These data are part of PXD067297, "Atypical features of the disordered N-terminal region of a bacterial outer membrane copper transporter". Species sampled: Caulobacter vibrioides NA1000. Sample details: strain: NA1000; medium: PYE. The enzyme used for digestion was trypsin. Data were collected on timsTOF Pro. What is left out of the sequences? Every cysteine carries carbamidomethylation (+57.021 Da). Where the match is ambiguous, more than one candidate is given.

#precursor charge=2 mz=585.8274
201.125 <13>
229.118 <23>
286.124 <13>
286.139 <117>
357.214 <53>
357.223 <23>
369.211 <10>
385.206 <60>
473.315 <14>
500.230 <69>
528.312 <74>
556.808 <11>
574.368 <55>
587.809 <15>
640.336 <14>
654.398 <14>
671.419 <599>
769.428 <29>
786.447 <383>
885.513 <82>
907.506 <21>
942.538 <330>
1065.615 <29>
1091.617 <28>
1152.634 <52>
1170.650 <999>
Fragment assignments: y(4) = 473.315; y(5) = 574.368; y(6) = 671.419; y(7) = 786.447; y(8) = 885.513; y(9) = 942.538; y(10)++ = 528.312; b(2) = 229.118; b(3) = 286.139; b(4) = 385.206; b(5) = 500.230; y(6)-NH3 = 654.398; y(7)-NH3 = 769.428; a(2) = 201.125; a(4) = 357.214; parent = 1170.650; PTGL internal = 369.211
Leading candidate: DLGVDPTGLKR [99%]
Mods: none; Chemical formula: C50H87N15O17; Calculated monoisotopic mass: 1169.6404 Da; Error: -0.2 ppm; Matched intensity: 93%; Precursor neutral mass: 1169.640 Da; Order not shown by the fragments: G8-R11